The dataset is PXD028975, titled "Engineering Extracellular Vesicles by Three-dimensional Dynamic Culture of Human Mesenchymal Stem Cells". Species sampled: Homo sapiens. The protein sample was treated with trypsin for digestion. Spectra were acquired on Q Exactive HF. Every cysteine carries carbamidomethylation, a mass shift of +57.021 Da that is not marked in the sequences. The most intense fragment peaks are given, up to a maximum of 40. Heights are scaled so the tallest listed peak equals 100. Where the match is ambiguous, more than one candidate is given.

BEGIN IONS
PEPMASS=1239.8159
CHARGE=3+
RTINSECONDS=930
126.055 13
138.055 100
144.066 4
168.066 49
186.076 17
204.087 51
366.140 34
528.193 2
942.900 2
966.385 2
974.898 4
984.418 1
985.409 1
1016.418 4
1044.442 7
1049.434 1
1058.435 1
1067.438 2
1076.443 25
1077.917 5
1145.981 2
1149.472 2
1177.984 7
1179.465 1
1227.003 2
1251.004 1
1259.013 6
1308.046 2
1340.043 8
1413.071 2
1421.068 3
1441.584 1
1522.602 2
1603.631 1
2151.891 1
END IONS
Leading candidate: unknown
Observed mass: 3716.426 Da